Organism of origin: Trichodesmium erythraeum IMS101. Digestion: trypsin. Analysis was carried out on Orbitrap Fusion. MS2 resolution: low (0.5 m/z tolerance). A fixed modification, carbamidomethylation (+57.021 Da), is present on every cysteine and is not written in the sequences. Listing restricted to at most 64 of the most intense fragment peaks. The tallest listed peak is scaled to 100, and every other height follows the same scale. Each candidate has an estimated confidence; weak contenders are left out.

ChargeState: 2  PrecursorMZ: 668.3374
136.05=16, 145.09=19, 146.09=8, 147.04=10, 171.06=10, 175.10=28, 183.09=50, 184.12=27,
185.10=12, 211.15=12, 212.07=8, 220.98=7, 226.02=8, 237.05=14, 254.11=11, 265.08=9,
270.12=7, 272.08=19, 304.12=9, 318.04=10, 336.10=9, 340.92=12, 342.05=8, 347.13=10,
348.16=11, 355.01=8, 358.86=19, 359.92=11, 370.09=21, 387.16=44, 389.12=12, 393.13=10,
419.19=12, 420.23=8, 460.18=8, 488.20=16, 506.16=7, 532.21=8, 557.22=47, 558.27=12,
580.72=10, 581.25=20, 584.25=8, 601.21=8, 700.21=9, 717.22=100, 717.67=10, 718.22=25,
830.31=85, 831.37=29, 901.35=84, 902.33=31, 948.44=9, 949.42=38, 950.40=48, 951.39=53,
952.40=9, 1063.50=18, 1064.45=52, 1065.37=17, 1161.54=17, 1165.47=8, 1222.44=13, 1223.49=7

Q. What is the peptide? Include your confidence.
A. LGTYALCGLPDR (very high)

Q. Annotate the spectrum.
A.
  175.10 y1
  387.16 y3
  557.22 y5
  717.22 y6
  830.31 y7
  901.35 y8
  1064.45 y9
  1165.47 y10
  1222.44 y11
  171.06 b2
  272.08 b3
  506.16 b5
  949.42 b9
  1161.54 b11
  370.09 y3-NH3
  700.21 y6-NH3
  254.11 b3-H2O
  488.20 b5-H2O
  601.21 b6-H2O
  136.05 imm(Y)
  558.27 y5 iso1
  831.37 y7 iso1
  902.33 y8 iso1
  1065.37 y9 iso1
  1223.49 y11 iso1

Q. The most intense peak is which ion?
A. m/z 717.22 is identified as y6, representing the last 6 residues (CGLPDR), charge 1+.

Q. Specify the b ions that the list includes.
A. b2, b3, b5, b9 and b11.

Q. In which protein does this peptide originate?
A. 3-isopropylmalate dehydratase, small subunit (Tery_1041, Q117B1), residues 40 to 51.